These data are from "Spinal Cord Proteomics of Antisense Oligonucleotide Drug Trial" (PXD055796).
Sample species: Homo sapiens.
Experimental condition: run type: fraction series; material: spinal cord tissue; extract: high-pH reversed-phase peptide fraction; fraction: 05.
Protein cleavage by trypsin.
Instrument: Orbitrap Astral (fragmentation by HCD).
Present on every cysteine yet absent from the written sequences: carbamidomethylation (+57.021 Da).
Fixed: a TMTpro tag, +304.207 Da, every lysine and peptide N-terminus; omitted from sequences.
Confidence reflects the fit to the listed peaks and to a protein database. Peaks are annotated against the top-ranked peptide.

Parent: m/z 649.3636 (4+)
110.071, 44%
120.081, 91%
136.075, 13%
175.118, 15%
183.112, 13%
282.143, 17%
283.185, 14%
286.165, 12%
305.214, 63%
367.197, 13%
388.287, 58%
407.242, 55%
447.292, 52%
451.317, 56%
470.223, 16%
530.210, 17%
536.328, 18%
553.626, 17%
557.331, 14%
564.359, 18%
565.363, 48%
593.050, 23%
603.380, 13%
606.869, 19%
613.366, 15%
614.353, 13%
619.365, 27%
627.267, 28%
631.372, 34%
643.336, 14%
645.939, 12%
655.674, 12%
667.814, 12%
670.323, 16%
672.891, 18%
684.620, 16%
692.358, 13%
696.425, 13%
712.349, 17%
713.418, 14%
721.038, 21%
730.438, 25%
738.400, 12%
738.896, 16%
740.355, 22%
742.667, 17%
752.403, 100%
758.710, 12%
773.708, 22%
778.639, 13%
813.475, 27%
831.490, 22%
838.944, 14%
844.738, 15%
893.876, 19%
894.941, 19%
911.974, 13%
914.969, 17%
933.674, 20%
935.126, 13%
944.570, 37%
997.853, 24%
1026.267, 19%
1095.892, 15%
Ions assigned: 451.317 y1 +K, 565.363 y2 +N, 283.185 y2(2+), 752.403 y11(2+), 447.292 b2 +AA, 631.372 b4 +PS, 730.438 b5 +V, 831.490 b6 +T, 944.570 b7 +L, 613.366 b4-H2O, 813.475 b6-H2O, 603.380 a4, 282.143 internal PPS, 530.210 internal PSSEE, 120.081 imm F, 305.214 cleaved tag
Top hit: AAPSVTLFPPSSEELQANK
Confidence: good, 90%
Runners-up: n/a
Chemical formula: C104[13C]14H190N24[15N]4O36
Mass error: +0.2 ppm
Share of listed intensity explained: 41%
Backbone bonds with an ion: 8 of 18
Measured neutral mass: 2593.425 Da